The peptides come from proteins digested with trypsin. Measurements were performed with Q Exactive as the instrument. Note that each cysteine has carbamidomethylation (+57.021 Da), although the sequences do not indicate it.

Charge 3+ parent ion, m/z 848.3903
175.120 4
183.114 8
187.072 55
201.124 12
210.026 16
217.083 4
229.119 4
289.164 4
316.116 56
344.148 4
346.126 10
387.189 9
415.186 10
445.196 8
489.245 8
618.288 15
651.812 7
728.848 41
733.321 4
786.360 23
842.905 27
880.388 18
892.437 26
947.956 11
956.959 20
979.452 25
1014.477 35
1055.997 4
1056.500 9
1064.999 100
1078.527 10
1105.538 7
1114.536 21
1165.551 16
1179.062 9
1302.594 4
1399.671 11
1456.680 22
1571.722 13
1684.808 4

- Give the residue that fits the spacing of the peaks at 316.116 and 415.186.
  Spacing 99.070 -> valine (V), residue mass 99.068.

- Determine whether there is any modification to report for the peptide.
  Modifications to report: none.

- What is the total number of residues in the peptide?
  Peptide length = 23 residues.

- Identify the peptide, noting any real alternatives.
  #1 GEEVTDEVIDGPHSVVFDEAENR, high

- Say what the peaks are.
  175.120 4 y1
183.114 8 internal-VT-H2O
187.072 55 b2
201.124 12 internal-VT
210.026 16 n/a
217.083 4 internal-TD
229.119 4 internal-EV
289.164 4 y2
316.116 56 b3
344.148 4 internal-DEV
346.126 10 internal-TDE
387.189 9 a4
415.186 10 b4
445.196 8 internal-EVTD
489.245 8 y4
618.288 15 y5
651.812 7 y11^2
728.848 41 y13^2
733.321 4 y6
786.360 23 y14^2
842.905 27 y15^2
880.388 18 y7
892.437 26 y16^2
947.956 11 y17-H2O^2
956.959 20 y17^2
979.452 25 y8
1014.477 35 y18^2
1055.997 4 y19-H2O^2
1056.500 9 y19-NH3^2
1064.999 100 y19^2
1078.527 10 y9
1105.538 7 y20-H2O^2
1114.536 21 y20^2
1165.551 16 y10
1179.062 9 y21^2
1302.594 4 n/a
1399.671 11 y12
1456.680 22 y13
1571.722 13 y14
1684.808 4 y15

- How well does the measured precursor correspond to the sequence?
  theoretical_mz=848.3893; error=+1.2 ppm.

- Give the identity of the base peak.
  The peak at m/z 1064.999 comes from y19^2, that is, the last 19 residues (TDEVIDGPHSVVFDEAENR), charge 2+.

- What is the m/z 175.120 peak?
  m/z 175.120 is labelled y1, which refers to the last residue (R), charge 1+.

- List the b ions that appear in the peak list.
  b2, b3 and b4.